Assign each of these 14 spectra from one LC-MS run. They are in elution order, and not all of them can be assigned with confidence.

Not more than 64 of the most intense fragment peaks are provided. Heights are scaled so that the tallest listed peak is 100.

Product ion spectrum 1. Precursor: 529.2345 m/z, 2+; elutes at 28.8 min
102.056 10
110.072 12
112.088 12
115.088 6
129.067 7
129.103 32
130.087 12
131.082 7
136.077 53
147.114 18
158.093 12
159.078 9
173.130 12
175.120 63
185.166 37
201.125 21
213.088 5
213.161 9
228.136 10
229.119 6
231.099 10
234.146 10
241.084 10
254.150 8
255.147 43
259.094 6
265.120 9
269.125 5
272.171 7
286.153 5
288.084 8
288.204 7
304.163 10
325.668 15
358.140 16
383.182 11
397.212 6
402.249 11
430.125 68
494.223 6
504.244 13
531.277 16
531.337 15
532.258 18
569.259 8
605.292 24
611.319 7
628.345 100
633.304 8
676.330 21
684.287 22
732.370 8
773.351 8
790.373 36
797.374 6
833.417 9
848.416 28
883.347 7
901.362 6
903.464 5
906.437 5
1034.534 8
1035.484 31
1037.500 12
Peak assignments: no ion series assigned
Proposed sequence: no reliable match

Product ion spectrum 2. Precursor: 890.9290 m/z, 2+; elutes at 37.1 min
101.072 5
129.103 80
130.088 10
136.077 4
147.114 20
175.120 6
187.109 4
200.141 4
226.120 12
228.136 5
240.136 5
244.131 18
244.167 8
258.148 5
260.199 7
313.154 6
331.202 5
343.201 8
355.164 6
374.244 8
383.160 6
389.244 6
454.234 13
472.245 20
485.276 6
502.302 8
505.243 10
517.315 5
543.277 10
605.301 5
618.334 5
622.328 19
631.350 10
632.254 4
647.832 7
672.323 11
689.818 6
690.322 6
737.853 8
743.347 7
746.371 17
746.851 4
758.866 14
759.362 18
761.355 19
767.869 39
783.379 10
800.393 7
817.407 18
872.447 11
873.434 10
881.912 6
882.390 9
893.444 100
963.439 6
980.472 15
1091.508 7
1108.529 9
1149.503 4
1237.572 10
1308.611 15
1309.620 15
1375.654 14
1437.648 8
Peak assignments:
147.114  y1 +K
260.199  y2 +I
374.244  y3 +N
502.302  y4 +Q
631.350  y5 +E
746.371  y6 +D
817.407  y7 +A
980.472  y8 +Y
1108.529  y9 +Q
1237.572  y10 +E
1308.611  y11 +A
1437.648  y12 +E
783.379  y13^2 +K
343.201  b3 +VDK
472.245  b4 +E
543.277  b5 +A
672.323  b6 +E
800.393  b7 +Q
963.439  b8 +Y
1149.503  b10 +AD
129.103  y1-18
130.088  y1-17
485.276  y4-17
1091.508  y9-17
454.234  b4-18
187.109  a2
881.912  parent-17^2
101.072  immonium Q
136.077  immonium Y
1309.620  y11 iso1
Proposed sequence: VDKEAEQYADEQNIK selected as M+1 [firm, 99%]

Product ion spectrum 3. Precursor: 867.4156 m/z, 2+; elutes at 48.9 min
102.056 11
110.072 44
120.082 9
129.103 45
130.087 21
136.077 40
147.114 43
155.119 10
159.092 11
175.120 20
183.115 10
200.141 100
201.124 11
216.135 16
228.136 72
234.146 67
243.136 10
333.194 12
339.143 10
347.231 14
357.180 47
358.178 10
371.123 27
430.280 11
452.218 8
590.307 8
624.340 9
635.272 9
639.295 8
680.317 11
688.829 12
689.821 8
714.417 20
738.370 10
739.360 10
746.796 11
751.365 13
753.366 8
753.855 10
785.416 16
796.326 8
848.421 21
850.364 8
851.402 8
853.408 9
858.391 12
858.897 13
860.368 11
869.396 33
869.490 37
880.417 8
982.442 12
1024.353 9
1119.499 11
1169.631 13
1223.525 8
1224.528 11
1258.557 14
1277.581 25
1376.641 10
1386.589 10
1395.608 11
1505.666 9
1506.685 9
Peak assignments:
147.114  y1 +K
234.146  y2 +S
347.231  y3 +L
624.340  y5 +NY
739.360  y6 +D
853.408  y7 +N
982.442  y8 +E
1119.499  y9 +H
1277.581  y11 +GT
639.295  y11^2
1376.641  y12 +V
688.829  y12^2
1505.666  y13 +E
228.136  b2 +NI
357.180  b3 +E
751.365  b7
880.417  b8 +E
1223.525  b11 +NDN
1386.589  b12 +Y
129.103  y1-18
130.087  y1-17
216.135  y2-18
680.317  y12-17^2
200.141  a2
858.391  parent-17^2
183.115  LS-18 internal
201.124  LS internal
243.136  IE internal
102.056  immonium E
110.072  immonium H
136.077  immonium Y
858.897  parent-17^2 iso1
1224.528  b11 iso1
Proposed sequence: NIEVGTHENDNYLSK selected as M+1 [firm, 99%]

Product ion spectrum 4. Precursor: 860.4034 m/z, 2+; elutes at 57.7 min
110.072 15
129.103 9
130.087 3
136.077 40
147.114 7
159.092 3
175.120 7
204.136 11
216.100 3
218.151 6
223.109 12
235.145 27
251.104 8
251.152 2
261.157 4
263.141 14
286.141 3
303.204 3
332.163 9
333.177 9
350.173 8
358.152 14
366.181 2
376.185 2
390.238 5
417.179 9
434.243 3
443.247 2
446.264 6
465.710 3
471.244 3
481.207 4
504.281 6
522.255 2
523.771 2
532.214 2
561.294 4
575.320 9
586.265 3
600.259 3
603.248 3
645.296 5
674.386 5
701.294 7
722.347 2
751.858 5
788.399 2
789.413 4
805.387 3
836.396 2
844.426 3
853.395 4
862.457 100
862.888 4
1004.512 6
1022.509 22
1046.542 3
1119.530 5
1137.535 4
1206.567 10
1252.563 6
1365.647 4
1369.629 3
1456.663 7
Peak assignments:
147.114  y1 +K
204.136  y2 +G
303.204  y3 +V
390.238  y4 +S
504.281  y5 +N
575.320  y6 +A
674.386  y7 +V
789.413  y8 +D
1004.512  y10 +SQ
1119.530  y11 +D
1206.567  y12 +S
1369.629  y13 +Y
1456.663  y14 +S
263.141  b2 +VY
350.173  b3 +S
129.103  y1-18
130.087  y1-17
332.163  b3-18
235.145  a2
286.141  DVA internal
136.077  immonium Y
Proposed sequence: VYSYSDSQDVANSVGK selected as M+1 [firm, 99%]

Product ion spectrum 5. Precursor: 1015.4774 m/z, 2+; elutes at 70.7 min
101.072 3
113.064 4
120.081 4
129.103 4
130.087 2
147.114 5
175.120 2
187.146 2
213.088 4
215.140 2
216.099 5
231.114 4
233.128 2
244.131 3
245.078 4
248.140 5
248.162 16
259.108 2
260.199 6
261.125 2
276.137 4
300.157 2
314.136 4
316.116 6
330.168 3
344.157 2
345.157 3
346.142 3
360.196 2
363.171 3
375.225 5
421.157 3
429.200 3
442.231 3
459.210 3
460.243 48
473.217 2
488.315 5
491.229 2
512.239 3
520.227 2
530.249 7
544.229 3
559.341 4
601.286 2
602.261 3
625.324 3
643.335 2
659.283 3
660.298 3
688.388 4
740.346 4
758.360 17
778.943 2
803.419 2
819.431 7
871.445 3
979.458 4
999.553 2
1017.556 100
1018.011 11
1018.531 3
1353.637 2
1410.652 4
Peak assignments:
147.114  y1 +K
248.162  y2 +T
460.243  y4 +PD
819.431  y7 +PYV
979.458  y8 +C(+57.02)
1353.637  y12
1410.652  y13 +G
276.137  b2 +QF
363.171  b3 +S
491.229  b4 +Q
129.103  y1-18
130.087  y1-17
442.231  y4-18
259.108  b2-17
345.157  b3-18
346.142  b3-17
473.217  b4-18
602.261  b5-17
659.283  b6-17
101.072  a1
248.140  a2
314.136  PDT internal
344.157  SQQ internal
360.196  PYV internal
421.157  C(+57.02)PY internal
520.227  C(+57.02)PYV internal
120.081  immonium F
Proposed sequence: QFSQQGSSSIC(+57.02)PYVPDTK selected as M+1 [firm, 99%]

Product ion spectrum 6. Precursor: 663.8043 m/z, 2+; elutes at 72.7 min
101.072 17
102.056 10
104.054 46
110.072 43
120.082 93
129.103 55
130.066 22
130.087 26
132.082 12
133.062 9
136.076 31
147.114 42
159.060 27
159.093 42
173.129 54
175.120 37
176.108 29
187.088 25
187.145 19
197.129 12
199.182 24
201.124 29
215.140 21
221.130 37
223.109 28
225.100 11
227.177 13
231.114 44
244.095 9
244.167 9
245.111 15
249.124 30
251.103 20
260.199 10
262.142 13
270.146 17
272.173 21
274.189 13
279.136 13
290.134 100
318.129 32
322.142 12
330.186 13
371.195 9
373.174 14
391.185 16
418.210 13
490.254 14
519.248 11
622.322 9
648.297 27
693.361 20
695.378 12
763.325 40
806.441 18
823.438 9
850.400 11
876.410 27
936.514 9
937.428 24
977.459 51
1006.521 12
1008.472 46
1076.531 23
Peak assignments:
147.114  y1 +K
262.142  y2 +D
391.185  y3 +E
490.254  y4 +V
850.400  y7 +SC(+57.02)L
937.428  y8 +S
1008.472  y9 +A
318.129  b2 +MW
129.103  y1-18
130.087  y1-17
245.111  y2-17
373.174  y3-18
290.134  a2
102.056  immonium E
104.054  immonium M
159.093  immonium W
Proposed sequence: MWASSC(+57.02)LVEDK selected as M+1 [firm, 99%]

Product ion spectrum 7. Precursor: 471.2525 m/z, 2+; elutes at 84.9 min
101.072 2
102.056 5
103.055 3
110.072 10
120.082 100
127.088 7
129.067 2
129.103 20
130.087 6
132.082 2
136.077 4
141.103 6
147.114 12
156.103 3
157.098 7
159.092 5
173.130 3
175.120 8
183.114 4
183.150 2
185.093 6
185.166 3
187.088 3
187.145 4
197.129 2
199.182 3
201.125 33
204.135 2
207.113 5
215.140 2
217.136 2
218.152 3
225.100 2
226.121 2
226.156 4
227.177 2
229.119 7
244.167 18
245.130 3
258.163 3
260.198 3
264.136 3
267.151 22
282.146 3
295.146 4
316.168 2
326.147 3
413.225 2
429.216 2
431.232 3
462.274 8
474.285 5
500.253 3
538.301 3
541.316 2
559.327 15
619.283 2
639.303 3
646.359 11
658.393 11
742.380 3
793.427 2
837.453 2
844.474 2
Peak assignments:
147.114  y1 +K
218.152  y2 +A
462.274  y4 +PF
559.327  y5 +P
646.359  y6 +S
793.427  y7 +F
295.146  b2 +FF
129.103  y1-18
130.087  y1-17
201.125  y2-17
267.151  a2
157.098  SP-28 internal
185.093  SP internal
217.136  PF-28 internal
245.130  PF internal
264.136  SPP-18 internal
282.146  SPP internal
316.168  PFA internal
429.216  FSPP internal
120.082  immonium F
Proposed sequence: FFSPPFAK selected as M+1 [firm, 99%]

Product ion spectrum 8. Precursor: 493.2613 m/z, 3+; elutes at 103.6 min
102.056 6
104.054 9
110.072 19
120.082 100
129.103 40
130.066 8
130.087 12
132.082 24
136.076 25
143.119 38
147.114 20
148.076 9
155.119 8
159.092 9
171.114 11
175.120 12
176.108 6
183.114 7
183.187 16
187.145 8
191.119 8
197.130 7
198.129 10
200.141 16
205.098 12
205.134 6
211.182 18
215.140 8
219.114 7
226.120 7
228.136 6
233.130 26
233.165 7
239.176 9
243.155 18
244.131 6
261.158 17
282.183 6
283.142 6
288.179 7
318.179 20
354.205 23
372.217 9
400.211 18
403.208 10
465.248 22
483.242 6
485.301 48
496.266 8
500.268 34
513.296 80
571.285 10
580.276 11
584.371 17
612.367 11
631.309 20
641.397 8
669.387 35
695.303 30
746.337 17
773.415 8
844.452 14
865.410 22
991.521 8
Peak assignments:
147.114  y1 +K
261.158  y2 +N
318.179  y3 +G
465.248  y4 +F
233.130  y4^2
580.276  y5 +D
695.303  y6 +D
865.410  y8 +GI
400.211  b3 +RGW
513.296  b4 +L
612.367  b5 +V
669.387  b6 +G
129.103  y1-18
130.087  y1-17
244.131  y2-17
496.266  b4-17
372.217  a3
485.301  a4
584.371  a5
641.397  a6
143.119  GI-28 internal
171.114  GI internal
205.098  FG internal
120.082  immonium F
159.092  immonium W
Proposed sequence: RGWLVGIDDFGNK selected as M+1 [firm, 99%]

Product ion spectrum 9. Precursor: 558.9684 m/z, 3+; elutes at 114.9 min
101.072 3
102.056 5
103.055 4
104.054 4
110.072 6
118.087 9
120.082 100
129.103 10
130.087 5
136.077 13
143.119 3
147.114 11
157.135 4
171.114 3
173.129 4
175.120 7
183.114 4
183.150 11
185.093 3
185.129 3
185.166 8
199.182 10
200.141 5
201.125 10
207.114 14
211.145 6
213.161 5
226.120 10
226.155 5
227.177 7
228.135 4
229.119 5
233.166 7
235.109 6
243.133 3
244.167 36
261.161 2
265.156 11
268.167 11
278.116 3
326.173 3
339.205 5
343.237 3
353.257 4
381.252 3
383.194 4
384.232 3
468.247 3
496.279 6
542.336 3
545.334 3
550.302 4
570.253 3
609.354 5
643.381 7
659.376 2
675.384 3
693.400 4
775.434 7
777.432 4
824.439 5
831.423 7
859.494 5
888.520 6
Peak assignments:
147.114  y1 +K
244.167  y2 +P
343.237  y3 +V
545.334  y5 +TT
659.376  y6 +N
831.423  y8 +GD
229.119  b2 +ID
326.173  b3 +P
496.279  b5 +LG
129.103  y1-18
130.087  y1-17
226.155  y2-18
201.125  a2
143.119  LG-28 internal
171.114  LG internal
183.150  PL-28 internal
207.114  SF-28 internal
211.145  PL internal
235.109  SF internal
268.167  PLG internal
381.252  PLGI internal
383.194  DPLG internal
120.082  immonium F
Proposed sequence: IDPLGISFGDNTTVPK selected as M+1 [firm, 99%]

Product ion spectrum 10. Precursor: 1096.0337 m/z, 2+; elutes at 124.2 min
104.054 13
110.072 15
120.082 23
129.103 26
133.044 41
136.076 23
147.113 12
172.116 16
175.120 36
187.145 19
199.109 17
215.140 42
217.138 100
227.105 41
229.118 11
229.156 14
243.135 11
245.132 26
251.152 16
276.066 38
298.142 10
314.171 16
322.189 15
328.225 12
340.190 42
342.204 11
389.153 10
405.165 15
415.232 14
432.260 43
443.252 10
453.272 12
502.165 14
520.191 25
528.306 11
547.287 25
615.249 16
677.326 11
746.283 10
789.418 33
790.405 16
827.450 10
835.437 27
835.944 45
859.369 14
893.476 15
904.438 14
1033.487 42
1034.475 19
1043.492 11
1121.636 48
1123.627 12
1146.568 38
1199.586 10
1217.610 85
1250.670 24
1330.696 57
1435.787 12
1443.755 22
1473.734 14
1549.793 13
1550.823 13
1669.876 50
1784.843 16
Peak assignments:
175.120  y1 +R
432.260  y3 +KE
547.287  y4 +D
789.418  y6 +LE
904.438  y7 +D
1033.487  y8 +E
1146.568  y9 +L
1217.610  y10 +A
1330.696  y11 +L
1443.755  y12 +L
1669.876  y14 +PE
835.437  y14^2
245.132  b2 +MI
405.165  b3 +C(+57.02)
520.191  b4 +D
746.283  b6 +PE
859.369  b7 +L
1043.492  b9 +LA
415.232  y3-17
1199.586  y10-18
217.138  a2
199.109  PE-28 internal
215.140  EL-28 internal
227.105  PE internal
229.118  DL internal
243.135  EL internal
276.066  C(+57.02)D internal
314.171  ALE internal
340.190  PEL internal
389.153  IC(+57.02)D internal
453.272  PELL internal
502.165  C(+57.02)DPE internal
104.054  immonium M
133.044  immonium C(cam)
835.944  y14^2 iso1
Proposed sequence: MIC(+57.02)DPELLALEDLEDKER selected as M+2 [firm, 99%]

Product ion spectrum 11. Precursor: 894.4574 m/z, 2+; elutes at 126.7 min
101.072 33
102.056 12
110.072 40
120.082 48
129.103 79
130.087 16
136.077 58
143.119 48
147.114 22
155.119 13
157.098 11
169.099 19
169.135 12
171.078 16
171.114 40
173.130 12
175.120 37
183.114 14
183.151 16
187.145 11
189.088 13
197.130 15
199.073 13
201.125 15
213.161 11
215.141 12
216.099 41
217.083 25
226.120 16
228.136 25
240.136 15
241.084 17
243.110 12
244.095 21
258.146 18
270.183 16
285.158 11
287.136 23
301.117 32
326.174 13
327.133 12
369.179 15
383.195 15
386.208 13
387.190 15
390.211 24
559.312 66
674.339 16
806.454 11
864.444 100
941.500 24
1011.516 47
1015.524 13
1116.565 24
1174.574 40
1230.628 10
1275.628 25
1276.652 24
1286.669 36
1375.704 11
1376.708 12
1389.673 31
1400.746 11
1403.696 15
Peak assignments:
175.120  y1 +R
390.211  y3 +SQ
864.444  y7
1011.516  y8 +F
1174.574  y9 +Y
1275.628  y10 +T
1389.673  y11 +N
171.114  b2 +LG
270.183  b3 +V
143.119  a2
285.158  GVQ internal
101.072  immonium Q
120.082  immonium F
136.077  immonium Y
Proposed sequence: LGVQNTYFPMFVSQR selected as M+1 [firm, 99%]

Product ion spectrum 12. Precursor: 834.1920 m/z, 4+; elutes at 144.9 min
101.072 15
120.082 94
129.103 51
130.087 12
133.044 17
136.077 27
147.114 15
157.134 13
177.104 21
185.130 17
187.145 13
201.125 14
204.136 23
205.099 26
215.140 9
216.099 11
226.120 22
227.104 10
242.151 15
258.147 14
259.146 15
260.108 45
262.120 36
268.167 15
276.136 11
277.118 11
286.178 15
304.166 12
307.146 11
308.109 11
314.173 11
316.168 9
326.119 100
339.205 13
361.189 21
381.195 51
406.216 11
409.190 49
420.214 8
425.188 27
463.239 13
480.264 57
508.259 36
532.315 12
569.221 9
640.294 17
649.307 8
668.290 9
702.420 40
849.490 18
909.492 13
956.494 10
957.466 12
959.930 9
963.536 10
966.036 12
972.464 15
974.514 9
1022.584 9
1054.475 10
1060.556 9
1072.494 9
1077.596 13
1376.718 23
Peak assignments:
147.114  y1 +K
204.136  y2 +G
532.315  y5 +NTL
702.420  y7 +GL
849.490  y8 +F
963.536  y9 +N
185.130  b2 +LA
286.178  b3 +T
129.103  y1-18
130.087  y1-17
201.125  y4-17^2
258.147  y5-17^2
1060.556  y10-17
268.167  b3-18
157.134  a2
242.151  GLA internal
101.072  immonium Q
120.082  immonium F
133.044  immonium C(cam)
Proposed sequence: LATLSQC(+57.02)LNLITKPEESDGLANNFGLNTLGK selected as M+2 [good, 85%] or anything else [speculative, 15%]

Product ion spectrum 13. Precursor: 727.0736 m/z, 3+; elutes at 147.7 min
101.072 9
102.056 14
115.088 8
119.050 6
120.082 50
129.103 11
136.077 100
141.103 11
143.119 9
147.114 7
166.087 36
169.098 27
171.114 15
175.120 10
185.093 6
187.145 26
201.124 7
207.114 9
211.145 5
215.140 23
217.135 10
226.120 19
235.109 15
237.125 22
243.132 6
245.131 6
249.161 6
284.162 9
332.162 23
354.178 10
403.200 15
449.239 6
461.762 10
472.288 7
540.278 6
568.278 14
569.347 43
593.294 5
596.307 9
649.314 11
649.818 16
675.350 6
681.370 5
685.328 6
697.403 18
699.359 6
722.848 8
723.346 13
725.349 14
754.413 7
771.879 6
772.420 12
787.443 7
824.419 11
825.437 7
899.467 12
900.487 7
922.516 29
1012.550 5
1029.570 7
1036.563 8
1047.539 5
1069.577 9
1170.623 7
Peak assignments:
175.120  y1 +R
472.288  y4 +PSL
569.347  y5 +P
697.403  y6 +Q
922.516  y8 +PQ
461.762  y8^2
1036.563  y9 +N
185.093  b2 +SP
787.443  b7
1029.570  b9 +LE
1012.550  b9-17
354.178  PQQ internal
101.072  immonium Q
102.056  immonium E
120.082  immonium F
Proposed sequence: SPIFQTLLEINPQQPPSLR selected as M+1 [firm, 98%]

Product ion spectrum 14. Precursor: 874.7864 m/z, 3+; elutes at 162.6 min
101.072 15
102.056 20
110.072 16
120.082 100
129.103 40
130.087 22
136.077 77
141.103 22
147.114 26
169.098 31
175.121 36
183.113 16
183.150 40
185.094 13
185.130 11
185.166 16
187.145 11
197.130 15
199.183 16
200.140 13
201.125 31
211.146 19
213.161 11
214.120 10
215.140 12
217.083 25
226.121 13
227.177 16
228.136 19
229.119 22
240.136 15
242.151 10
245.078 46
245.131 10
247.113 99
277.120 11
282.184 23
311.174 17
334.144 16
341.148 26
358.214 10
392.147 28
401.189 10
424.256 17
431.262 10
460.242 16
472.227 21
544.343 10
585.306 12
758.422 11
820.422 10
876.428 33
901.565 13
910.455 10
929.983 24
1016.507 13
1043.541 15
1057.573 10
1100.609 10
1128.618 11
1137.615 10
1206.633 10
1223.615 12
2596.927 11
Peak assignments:
147.114  y1 +K
431.262  y4 +IGN
544.343  y5 +I
901.565  y8 +PFI
245.078  b2 +DE
392.147  b3 +F
129.103  y1-18
130.087  y1-17
217.083  a2
341.148  PQD internal
358.214  PFI internal
101.072  immonium Q
102.056  immonium E
120.082  immonium F
Proposed sequence: DEFLVQSNVSNPQDFPFIIIGNK selected as M+1 [fair, 80%] or anything else [speculative, 20%]

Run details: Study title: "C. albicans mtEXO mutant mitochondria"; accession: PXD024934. The specimen is from Candida albicans. Sample details: material: isolated mitochondria; extract: FASP trypsin digest. The protease here was trypsin. MS instrument: LTQ Orbitrap Elite | fragmentation: HCD.